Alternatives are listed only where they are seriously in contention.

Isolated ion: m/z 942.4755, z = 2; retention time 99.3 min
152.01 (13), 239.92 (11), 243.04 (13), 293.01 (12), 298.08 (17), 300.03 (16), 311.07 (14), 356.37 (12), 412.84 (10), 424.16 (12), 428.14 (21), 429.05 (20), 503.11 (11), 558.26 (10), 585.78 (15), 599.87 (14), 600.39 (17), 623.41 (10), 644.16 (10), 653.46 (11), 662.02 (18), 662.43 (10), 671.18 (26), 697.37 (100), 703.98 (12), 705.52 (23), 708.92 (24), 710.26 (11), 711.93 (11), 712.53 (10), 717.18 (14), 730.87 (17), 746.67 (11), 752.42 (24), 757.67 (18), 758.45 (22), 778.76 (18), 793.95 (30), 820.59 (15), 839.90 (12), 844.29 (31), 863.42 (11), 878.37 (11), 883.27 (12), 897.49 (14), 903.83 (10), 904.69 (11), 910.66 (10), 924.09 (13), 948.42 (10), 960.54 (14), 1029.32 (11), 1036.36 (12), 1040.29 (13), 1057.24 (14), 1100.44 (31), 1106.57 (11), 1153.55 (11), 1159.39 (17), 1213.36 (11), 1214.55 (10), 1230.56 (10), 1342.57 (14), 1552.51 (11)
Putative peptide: IEIDAELANAM[Oxidation]PPEQVK (99%)
Formula: C81H134N20O29S; Error: +1.0 ppm; Matched intensity: 28%; Bond coverage: 9 of 16; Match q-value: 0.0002; Species: Cupriavidus necator; Precursor neutral mass: 1882.936 Da; Order taken from the database: I1-E2, I3-A5, N9-A10, E14-K17
Labelled peaks: y4 at 503.11; y5 +P at 600.39; y6 +P at 697.37; y7 +M[Oxidation] at 844.29; y9 +NA at 1029.32; y10 +A at 1100.44; y11 +L at 1213.36; y12 +E at 1342.57; b2 +IE at 243.04; b6 at 671.18; b10 at 1040.29; y11 13C at 1214.55

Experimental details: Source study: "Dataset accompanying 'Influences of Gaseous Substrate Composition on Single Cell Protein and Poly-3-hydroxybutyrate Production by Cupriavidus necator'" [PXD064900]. organism=Cupriavidus necator H16. Sample details: strain: H16 (ATCC 17699); material: cell pellet; medium: defined minimal medium DSM 55 modified. Proteolytic enzyme: trypsin. Instrument = Orbitrap Fusion Lumos. MS2 resolution: low (0.5 m/z tolerance).